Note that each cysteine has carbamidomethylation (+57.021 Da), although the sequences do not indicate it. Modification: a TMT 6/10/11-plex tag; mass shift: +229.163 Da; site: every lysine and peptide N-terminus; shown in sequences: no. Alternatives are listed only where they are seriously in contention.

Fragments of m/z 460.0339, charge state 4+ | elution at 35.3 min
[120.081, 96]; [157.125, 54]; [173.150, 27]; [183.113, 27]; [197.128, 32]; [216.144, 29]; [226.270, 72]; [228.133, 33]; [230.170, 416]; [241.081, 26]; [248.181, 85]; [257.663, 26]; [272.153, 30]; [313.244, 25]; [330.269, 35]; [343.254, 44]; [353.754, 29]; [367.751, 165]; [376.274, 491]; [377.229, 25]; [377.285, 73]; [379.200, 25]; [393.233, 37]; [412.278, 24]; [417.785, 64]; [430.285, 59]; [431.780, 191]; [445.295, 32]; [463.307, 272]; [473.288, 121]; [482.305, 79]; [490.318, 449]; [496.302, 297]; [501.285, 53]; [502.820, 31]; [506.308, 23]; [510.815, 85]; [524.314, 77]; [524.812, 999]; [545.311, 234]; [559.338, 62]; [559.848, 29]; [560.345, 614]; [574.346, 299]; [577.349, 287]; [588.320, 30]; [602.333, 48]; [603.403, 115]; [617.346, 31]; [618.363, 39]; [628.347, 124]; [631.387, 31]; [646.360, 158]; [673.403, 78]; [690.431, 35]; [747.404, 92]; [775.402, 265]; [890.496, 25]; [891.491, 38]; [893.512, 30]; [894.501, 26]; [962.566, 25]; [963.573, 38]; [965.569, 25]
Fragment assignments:
120.081,F immonium
228.133,int. LN
230.170,intact tag
367.751,b2²⁺
376.274,y1
431.780,b3²⁺
445.295,y2-H2O
463.307,y2
496.302,b4²⁺
524.812,b5²⁺
559.338,y3-H2O
574.346,b6²⁺
577.349,y3
673.403,y4-NH3
690.431,y4
Assignment: FKQEGVLNSK, probability 99%
Formula: C75[13C]12H144N17[15N]3O22; Calculated mass: 1836.1078 Da; Matched intensity: 50%; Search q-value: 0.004; Protein: Thimet oligopeptidase (THOP1, P52888); Order not fixed by the main ion series: F1-K2

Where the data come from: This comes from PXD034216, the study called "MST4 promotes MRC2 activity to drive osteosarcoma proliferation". organism=Homo sapiens. Experimental condition: strain: SaOS-2; material: osteosarcoma cells; tmt mix: MST4 overexpression and empty vector control, three replicates each. The protease here was trypsin. Fragmentation by HCD; spectra measured on Orbitrap Fusion.